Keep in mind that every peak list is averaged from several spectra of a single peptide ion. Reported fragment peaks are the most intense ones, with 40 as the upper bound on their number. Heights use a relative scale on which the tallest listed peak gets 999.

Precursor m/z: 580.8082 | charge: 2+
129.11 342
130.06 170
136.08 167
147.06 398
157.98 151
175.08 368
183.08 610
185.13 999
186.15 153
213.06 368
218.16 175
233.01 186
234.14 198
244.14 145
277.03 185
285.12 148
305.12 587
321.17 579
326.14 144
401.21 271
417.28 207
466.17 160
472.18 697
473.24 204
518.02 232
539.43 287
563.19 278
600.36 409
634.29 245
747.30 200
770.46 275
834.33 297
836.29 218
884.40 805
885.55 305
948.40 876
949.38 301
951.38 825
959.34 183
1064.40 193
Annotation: [(175.08, "y1 +R"), (472.18, "y4 +PLS"), (600.36, "y5 +Q"), (747.30, "y6 +M(+15.99)"), (834.33, "y7 +S"), (948.40, "y8 +N"), (213.06, "b2 +LV"), (157.98, "y1-NH3"), (244.14, "y2-H2O"), (185.13, "a2"), (473.24, "y4 iso1"), (949.38, "y8 iso1")]
Proposed sequence: LVNSM(+15.99)QPLSR
Confidence in the match: 99%
Next best: n/a
Intensity explained: 37%
Backbone bonds with an ion: 6 of 9
Residues the ladder does not order: L1-V2, P7-S9

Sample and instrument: Sample origin: Zea mays. Fragmentation: HCD. Low-resolution MS/MS; allow 0.5 m/z on fragment masses.